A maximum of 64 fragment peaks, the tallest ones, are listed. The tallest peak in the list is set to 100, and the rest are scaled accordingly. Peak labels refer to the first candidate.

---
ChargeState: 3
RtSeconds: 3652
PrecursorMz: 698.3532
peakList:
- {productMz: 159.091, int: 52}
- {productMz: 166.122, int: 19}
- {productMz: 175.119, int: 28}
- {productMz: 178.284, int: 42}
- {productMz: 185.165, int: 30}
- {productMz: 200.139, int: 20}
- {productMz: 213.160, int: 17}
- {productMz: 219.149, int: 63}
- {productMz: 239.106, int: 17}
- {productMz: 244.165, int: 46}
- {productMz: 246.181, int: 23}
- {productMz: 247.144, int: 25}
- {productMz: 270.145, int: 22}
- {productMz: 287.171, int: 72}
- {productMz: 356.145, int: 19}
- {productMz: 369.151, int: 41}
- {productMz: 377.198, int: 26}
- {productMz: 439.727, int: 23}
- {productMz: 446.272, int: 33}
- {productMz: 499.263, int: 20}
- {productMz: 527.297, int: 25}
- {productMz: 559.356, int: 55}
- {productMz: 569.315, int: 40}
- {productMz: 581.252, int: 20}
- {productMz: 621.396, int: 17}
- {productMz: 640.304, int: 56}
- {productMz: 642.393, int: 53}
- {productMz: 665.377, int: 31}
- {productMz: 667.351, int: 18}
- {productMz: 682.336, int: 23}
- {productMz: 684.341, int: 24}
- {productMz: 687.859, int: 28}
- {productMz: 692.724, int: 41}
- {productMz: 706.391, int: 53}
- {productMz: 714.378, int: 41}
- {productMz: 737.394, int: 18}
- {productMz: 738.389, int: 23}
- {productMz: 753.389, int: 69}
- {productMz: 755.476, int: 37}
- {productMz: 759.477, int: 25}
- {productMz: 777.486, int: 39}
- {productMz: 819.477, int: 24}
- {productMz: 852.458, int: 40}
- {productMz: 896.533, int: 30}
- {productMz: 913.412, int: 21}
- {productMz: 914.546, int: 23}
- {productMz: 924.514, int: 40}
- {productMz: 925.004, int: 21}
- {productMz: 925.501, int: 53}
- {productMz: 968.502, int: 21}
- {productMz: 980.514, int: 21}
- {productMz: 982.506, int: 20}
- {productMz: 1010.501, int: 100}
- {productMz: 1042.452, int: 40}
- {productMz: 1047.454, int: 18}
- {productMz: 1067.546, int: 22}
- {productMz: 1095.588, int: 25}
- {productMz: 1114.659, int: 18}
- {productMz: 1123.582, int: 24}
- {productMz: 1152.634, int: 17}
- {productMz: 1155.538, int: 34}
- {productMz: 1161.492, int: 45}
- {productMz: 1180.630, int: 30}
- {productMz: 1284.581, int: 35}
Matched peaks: 175.119 [y1], 446.272 [y4], 559.356 [y5], 706.391 [y6], 819.477 [y7], 682.336 [b6], 1047.454 [b9], 1161.492 [b10], 581.252 [b10++], 642.393 [y6-CH4SO], 755.476 [y7-CH4SO], 914.546 [y8-H2O], 159.091 [W immonium]
Possible identities:
1. WGIHSTYSDNLLM[Oxidation]LTLGR - probable
Formula: C93H145N25O28S; Calculated monoisotopic mass: 2092.0412 Da; Precursor mass error: -1.6 ppm; Share of listed intensity explained: 22%; Bonds covered: 8 of 17; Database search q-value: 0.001; Protein match: Respiratory nitrate reductase 1 alpha chain (narG, P09152); Location: 1096-1113; Organism: Escherichia coli; Precursor neutral mass: 2092.038 Da; Residues the ladder does not order: W1-T6, Y7-D9, T15-G17

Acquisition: Taxonomy: Escherichia coli. Sample conditions: run type: fraction series; strain: K12; material: affinity pull-down eluate from cell lysate; genotype: SPA-tagged yacL; treatment: anti-FLAG pull-down, bait YacL; extract: sulfo-SDA crosslinked tryptic peptides, peptide size exclusion fraction; fraction: SEC fraction 08. Peptides were generated by digestion with trypsin. Spectra were acquired on Orbitrap Fusion Lumos.